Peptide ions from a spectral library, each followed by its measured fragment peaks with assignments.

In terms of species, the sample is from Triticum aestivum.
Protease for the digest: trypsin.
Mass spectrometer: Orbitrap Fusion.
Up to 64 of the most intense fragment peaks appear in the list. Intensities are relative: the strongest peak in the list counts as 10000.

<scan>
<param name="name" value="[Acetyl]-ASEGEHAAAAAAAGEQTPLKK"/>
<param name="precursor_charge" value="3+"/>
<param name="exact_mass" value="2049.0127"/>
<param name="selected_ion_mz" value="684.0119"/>
<masses>129.102 130.086 138.222 138.229 138.235 143.118 147.112 159.076 167.092 204.134 224.114 242.185 319.161 339.238 359.028 380.166 390.197 429.088 431.232 432.567 432.702 433.685 450.759 469.203 485.344 486.279 493.251 504.722 521.795 575.755 586.393 606.336 648.390 661.856 666.850 675.363 675.857 714.446 724.289 760.412 778.422 795.328 861.455 866.359 879.466 900.512 902.690 902.789 932.538 937.398 968.986 971.552 988.566 1008.438 1042.588 1045.590 1049.572 1079.472 1116.624 1164.601 1492.333 1705.254 1975.458 1977.915</masses>
<heights>6567 1507 1190 1197 1341 1433 5707 2607 1188 7830 10000 1556 3176 2502 3596 6022 2372 3600 1127 1047 1006 3359 1456 6707 3326 1367 1536 5067 1010 1004 1271 3235 2696 5467 4930 1247 2641 1028 1361 1119 1082 3535 3463 8437 1210 9970 1005 1042 1300 8267 1056 4515 5841 6326 1394 1416 2654 3767 3183 3483 1073 1067 1036 1005</heights>
<assignment>"y1-H2O+" "y1-NH3+" "" "" "" "" "y1+" "" "" "" "" "internal LK" "" "internal PLK" "" "" "" "" "" "" "" "b9++" "y8++" "b10++" "y4+" "y9++" "" "b11++" "y10++" "b13++" "y5+" "" "" "" "" "" "" "y6+" "b7+" "" "" "b8+" "" "b9+" "" "y8+" "" "" "" "b10+" "y20++" "y9+" "" "b11+" "y10+" "" "" "b12+" "" "" "" "" "" ""</assignment>
</scan>
Estimated probability: 99%